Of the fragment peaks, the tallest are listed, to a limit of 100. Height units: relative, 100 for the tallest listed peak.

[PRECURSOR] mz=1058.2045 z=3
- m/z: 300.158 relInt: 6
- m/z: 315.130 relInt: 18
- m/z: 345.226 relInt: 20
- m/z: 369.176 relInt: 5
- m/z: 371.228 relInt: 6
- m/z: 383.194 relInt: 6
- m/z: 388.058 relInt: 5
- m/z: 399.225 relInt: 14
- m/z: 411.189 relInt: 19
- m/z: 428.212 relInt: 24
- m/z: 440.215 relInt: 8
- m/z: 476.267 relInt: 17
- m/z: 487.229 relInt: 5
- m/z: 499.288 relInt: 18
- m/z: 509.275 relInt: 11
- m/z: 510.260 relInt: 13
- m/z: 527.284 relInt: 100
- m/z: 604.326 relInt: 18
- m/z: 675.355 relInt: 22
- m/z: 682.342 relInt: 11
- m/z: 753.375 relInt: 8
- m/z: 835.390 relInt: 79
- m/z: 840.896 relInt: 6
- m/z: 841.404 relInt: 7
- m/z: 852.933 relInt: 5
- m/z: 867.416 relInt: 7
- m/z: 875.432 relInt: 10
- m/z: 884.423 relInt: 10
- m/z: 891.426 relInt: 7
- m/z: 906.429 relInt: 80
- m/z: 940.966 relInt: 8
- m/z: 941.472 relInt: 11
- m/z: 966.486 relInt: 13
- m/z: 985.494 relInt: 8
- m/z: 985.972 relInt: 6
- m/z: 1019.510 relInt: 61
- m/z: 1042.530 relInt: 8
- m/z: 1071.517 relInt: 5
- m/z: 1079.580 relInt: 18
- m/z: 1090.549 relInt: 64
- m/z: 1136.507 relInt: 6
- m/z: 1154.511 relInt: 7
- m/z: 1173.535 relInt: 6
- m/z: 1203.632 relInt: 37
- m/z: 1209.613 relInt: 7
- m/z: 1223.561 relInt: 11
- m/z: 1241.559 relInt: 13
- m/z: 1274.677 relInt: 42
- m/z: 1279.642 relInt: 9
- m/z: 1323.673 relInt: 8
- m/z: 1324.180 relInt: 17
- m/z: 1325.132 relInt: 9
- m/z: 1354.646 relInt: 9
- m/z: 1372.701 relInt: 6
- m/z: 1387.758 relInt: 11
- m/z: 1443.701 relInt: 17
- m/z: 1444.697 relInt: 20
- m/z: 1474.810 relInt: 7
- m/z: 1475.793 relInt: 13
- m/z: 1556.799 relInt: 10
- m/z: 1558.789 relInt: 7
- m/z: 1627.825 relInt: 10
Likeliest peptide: QGELVPGGEVIEASSGSTSIALALAC(+57.02)AQMGLR - 99%
Mods: carbamidomethylation on C26; Precursor error: +0.4 ppm; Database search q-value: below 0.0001; Protein match: Cysteine synthase (MXAN_0992, Q1DDM0); Protein's organism: Myxococcus xanthus; Order taken from the database: Q1-E3, P6-E9, E12-A13, S14-T18, G30-R32
Labelled peaks: [(300.158, "internal GEL"), (315.130, "b3"), (345.226, "y3"), (399.225, "internal GELV"), (411.189, "b4-NH3"), (428.212, "b4"), (440.215, "internal PGGEV"), (476.267, "y4"), (499.288, "a5"), (509.275, "b5-H2O"), (510.260, "y9^2"), (527.284, "b5"), (604.326, "y5"), (675.355, "y6"), (835.390, "y7"), (867.416, "b9"), (906.429, "y8"), (966.486, "b10"), (1019.510, "y9"), (1079.580, "b11"), (1090.549, "y10"), (1203.632, "y11"), (1209.613, "y24-NH3^2"), (1274.677, "y12"), (1279.642, "b13"), (1323.673, "y27^2"), (1324.180, "y27^2 iso1"), (1387.758, "y13"), (1474.810, "y14"), (1558.789, "y15-NH3")]

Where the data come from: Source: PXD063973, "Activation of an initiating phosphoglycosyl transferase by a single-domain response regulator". Sample from Myxococcus xanthus DK 1622. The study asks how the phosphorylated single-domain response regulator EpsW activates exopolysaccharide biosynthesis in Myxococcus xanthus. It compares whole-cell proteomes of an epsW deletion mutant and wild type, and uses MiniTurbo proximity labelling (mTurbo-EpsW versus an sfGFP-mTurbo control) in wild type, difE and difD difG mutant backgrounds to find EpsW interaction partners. Sample details: strain: DK1622 background; material: cells. The sample was digested using trypsin. Acquired on Orbitrap Exploris 480 with HCD.